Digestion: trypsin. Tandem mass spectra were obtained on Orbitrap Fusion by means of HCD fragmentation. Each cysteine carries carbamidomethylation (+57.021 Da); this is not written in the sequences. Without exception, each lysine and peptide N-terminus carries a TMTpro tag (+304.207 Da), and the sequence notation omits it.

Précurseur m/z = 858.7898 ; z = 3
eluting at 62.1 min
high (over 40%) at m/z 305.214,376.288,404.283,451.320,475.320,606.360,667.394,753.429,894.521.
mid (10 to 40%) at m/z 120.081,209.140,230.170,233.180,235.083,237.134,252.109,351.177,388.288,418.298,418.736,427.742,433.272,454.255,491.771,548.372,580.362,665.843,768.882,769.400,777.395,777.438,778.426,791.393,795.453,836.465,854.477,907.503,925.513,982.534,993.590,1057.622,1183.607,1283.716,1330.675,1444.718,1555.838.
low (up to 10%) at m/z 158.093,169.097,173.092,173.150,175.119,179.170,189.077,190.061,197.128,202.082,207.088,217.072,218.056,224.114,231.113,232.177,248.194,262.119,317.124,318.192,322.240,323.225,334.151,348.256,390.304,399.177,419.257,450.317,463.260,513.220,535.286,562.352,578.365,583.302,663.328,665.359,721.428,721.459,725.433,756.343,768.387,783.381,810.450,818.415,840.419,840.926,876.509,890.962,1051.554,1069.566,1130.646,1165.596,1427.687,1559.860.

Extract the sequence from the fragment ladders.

The precursor at m/z 858.7898 with charge 3+ has a neutral mass of 2573.348 Da.

y ladder, starting at 19.018 for water plus a proton, read from the C-terminus:
y1 451.320: +432.302 = K(+304.21)
y2 580.362: +129.042 = E
y3 667.394: +87.032 = S
y4 795.453: +128.059 = Q
y5 894.521: +99.068 = V
y6 993.590: +99.069 = V
y7 1130.646: +137.056 = H
MH+ exceeds the last y ion by 1443.71, corresponding to a gap, left open

Starting from a proton (1.007), the b series reads from the N-terminus:
b1 404.283: +403.276 = V with the terminal +304.21
b2 475.320: +71.037 = A
b3 606.360: +131.040 = M
b4 753.429: +147.069 = F
b5 854.477: +101.048 = T
b6 925.513: +71.036 = A
b7 982.534: +57.021 = G
b8 1069.566: +87.032 = S
b9 1183.607: +114.041 = N
b10 1330.675: +147.068 = F
b11 1444.718: +114.043 = N

The peptide matched here is VAMFTAGSNFNHVVQSEK; its mass is calculated as 2573.356 Da.

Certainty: 99%
Peaks accounted for:
y1	451.320
y2	580.362
y3	667.394
y4	795.453
y5	894.521
y6	993.590
y7	1130.646
b1	404.283
b2	475.320
b3	606.360
b4	753.429
b5	854.477
b6	925.513
b7	982.534
b8	1069.566
b9	1183.607
b10	1330.675
b11	1444.718
b12++	791.393
b13++	840.926
y2-H2O	562.352
y4-H2O	777.438
y4-NH3	778.426
y5-H2O	876.509
b5-H2O	836.465
b6-H2O	907.503
b8-H2O	1051.554
b9-H2O	1165.596
b11-NH3	1427.687
a1	376.288
a3	578.365
a4	725.433
internal TA	173.092
internal SN	202.082
internal HV-CO	209.140
internal NH-CO	224.114
internal HV	237.134
internal NH	252.109
internal NF	262.119
internal NHV	351.177
internal FNH	399.177
internal NFNH	513.220
imm F	120.081
whole tag	305.214